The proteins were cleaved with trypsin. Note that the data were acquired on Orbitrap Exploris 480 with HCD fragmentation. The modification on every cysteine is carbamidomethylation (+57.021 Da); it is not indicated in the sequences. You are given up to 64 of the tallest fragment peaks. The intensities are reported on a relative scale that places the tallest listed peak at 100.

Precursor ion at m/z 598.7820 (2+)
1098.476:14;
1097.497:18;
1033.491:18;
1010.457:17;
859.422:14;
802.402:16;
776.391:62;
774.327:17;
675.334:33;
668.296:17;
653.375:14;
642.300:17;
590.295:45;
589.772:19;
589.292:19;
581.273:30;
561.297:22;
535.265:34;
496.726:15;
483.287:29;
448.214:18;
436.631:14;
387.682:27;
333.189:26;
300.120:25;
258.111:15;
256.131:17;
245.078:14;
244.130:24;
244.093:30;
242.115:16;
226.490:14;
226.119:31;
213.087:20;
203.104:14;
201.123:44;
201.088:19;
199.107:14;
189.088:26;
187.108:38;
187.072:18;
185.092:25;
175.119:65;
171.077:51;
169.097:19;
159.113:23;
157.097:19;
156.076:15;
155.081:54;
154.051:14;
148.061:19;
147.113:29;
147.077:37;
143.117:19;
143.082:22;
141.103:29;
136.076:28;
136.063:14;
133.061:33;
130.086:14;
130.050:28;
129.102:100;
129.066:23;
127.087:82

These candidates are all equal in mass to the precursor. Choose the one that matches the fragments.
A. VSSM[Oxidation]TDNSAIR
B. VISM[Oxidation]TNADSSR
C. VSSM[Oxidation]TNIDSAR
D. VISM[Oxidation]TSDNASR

Answer: C

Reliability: firm
Interpreted peaks:
mz,ion
175.119,y1
333.189,y3
448.214,y4
561.297,y5
675.334,y6
776.391,y7
1010.457,y9
1097.497,y10
187.108,b2
859.422,y8-CH4SO
496.726,y9-H2O++
1033.491,y10-CH4SO
169.097,b2-H2O
256.131,b3-H2O
159.113,a2
589.772,precursor-H2O++